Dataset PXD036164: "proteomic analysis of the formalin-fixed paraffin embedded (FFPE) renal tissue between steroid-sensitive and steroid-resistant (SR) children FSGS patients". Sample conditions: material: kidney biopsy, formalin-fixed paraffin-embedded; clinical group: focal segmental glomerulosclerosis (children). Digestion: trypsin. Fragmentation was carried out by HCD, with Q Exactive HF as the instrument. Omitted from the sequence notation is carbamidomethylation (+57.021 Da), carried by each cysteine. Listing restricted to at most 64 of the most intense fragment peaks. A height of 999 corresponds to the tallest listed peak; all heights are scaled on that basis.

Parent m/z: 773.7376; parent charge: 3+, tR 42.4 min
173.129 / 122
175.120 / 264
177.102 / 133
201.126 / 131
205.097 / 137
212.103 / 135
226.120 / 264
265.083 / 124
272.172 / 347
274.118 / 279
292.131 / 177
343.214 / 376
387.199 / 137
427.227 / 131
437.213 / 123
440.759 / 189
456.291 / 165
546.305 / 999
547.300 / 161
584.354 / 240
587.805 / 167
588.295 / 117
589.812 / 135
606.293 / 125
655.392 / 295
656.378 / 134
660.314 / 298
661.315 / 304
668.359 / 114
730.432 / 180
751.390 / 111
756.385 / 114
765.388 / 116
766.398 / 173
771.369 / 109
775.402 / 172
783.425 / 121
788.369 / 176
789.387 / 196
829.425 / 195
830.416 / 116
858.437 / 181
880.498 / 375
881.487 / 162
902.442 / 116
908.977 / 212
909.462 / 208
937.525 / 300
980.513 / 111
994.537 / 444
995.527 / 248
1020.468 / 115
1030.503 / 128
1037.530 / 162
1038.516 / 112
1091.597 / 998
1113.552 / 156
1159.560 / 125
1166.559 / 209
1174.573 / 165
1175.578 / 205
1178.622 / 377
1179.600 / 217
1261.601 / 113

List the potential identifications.
GFSLYTGSSGALSPGGPQAQIAPR [very high]

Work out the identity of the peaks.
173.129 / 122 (internal SL-CO)
175.120 / 264 (y1)
177.102 / 133 (a2)
201.126 / 131 (internal SL)
205.097 / 137 (b2)
212.103 / 135 (internal PGG)
226.120 / 264 (internal PQ)
265.083 / 124 (?)
272.172 / 347 (y2)
274.118 / 279 (b3-H2O)
292.131 / 177 (b3)
343.214 / 376 (y3)
387.199 / 137 (b4-H2O)
427.227 / 131 (?)
437.213 / 123 (internal PGGPQ)
440.759 / 189 (y8(2+))
456.291 / 165 (y4)
546.305 / 999 (y11(2+))
547.300 / 161 (?)
584.354 / 240 (y5)
587.805 / 167 (?)
588.295 / 117 (?)
589.812 / 135 (y12(2+))
606.293 / 125 (?)
655.392 / 295 (y6)
656.378 / 134 (?)
660.314 / 298 (?)
661.315 / 304 (?)
668.359 / 114 (?)
730.432 / 180 (?)
751.390 / 111 (?)
756.385 / 114 (?)
765.388 / 116 (?)
766.398 / 173 (?)
771.369 / 109 (?)
775.402 / 172 (?)
783.425 / 121 (?)
788.369 / 176 (?)
789.387 / 196 (?)
829.425 / 195 (?)
830.416 / 116 (?)
858.437 / 181 (?)
880.498 / 375 (y8)
881.487 / 162 (?)
902.442 / 116 (?)
908.977 / 212 (?)
909.462 / 208 (?)
937.525 / 300 (y9)
980.513 / 111 (?)
994.537 / 444 (y10)
995.527 / 248 (?)
1020.468 / 115 (?)
1030.503 / 128 (?)
1037.530 / 162 (?)
1038.516 / 112 (?)
1091.597 / 998 (y11)
1113.552 / 156 (?)
1159.560 / 125 (?)
1166.559 / 209 (?)
1174.573 / 165 (?)
1175.578 / 205 (?)
1178.622 / 377 (y12)
1179.600 / 217 (?)
1261.601 / 113 (?)

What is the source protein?
EMILIN-1 (EMILIN1, Q9Y6C2), residues 28 to 51.

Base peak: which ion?
The peak at m/z 546.305 is the ion y11(2+), which here means the last 11 residues (PGGPQAQIAPR), charge 2+.